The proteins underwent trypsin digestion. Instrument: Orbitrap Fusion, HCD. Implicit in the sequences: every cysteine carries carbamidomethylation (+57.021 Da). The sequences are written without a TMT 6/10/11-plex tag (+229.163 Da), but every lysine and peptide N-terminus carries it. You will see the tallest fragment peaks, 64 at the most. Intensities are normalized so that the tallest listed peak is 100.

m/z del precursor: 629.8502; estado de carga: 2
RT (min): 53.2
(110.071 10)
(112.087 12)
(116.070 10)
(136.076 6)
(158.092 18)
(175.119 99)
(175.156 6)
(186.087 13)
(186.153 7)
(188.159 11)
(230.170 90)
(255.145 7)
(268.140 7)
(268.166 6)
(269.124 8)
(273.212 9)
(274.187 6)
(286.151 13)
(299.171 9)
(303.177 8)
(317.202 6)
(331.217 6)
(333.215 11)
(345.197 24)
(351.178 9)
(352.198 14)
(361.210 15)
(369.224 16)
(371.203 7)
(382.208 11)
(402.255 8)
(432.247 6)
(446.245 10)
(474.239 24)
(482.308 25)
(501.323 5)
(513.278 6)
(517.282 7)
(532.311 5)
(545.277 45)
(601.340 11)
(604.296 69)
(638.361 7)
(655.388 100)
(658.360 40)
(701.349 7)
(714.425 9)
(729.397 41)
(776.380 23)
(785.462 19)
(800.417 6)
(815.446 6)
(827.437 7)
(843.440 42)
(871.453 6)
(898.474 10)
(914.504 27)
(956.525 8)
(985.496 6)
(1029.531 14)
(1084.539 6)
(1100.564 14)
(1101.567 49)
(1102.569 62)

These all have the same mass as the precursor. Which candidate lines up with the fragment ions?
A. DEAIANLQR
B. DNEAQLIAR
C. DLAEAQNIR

DEAIANLQR, choice A.

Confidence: confident
What each peak is: 112.087: imm R-NH3; 158.092: y1-NH3; 175.119: y1; 230.170: intact tag; 286.151: y2-NH3; 299.171: IAN internal; 303.177: y2; 317.202: a1; 345.197: b1; 446.245: a2; 474.239: b2; 513.278: y4-NH3; 517.282: a3; 545.277: b3; 601.340: y5; 658.360: b4; 714.425: y6; 729.397: b5; 785.462: y7; 815.446: a6; 843.440: b6; 914.504: y8; 956.525: b7